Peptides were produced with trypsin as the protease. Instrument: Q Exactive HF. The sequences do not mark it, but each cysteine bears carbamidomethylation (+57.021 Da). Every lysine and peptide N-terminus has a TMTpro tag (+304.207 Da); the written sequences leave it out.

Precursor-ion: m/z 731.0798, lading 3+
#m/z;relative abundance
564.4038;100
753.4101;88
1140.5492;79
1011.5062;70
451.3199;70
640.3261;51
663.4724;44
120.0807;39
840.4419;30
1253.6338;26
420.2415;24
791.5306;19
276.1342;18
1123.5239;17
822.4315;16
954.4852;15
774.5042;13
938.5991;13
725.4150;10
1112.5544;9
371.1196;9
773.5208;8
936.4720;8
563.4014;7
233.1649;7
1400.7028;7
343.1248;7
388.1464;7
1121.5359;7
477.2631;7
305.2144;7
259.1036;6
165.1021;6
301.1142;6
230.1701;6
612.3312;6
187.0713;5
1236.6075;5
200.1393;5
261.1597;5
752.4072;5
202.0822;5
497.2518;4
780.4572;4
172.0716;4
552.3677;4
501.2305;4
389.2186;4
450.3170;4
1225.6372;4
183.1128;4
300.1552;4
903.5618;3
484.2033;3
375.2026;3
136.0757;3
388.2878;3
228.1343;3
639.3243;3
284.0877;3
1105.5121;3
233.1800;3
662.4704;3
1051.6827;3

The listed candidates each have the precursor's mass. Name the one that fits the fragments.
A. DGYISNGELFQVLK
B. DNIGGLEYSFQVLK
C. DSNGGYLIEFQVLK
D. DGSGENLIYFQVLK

The answer is A. Matched b and y ions stand at 16 for A, 8 for B, 9 for C and 9 for D.

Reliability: near certain, 99%
Peak labels:
y2 564.4038
b4 753.4101
b8 1140.5492
b7 1011.5062
y1 451.3199
b3 640.3261
y3 663.4724
imm. F 120.0807
b5 840.4419
b9 1253.6338
b1 420.2415
y4 791.5306
internal FQ 276.1342
b8-NH3 1123.5239
b5-H2O 822.4315
b6 954.4852
y4-NH3 774.5042
y5 938.5991
a4 725.4150
a8 1112.5544
y4-H2O 773.5208
b6-H2O 936.4720
internal LF-CO 233.1649
b10 1400.7028
internal SNGE 388.1464
b2 477.2631
tag ion 305.2144
internal SNG 259.1036
internal NGE 301.1142
a3 612.3312
internal GE 187.0713
b9-NH3 1236.6075
internal QV-CO 200.1393
internal LF 261.1597
internal SN 202.0822
internal NG 172.0716
internal LFQ 389.2186
a9 1225.6372
internal GEL 300.1552
internal FQV 375.2026
imm. Y 136.0757
internal QV 228.1343
y6 1051.6827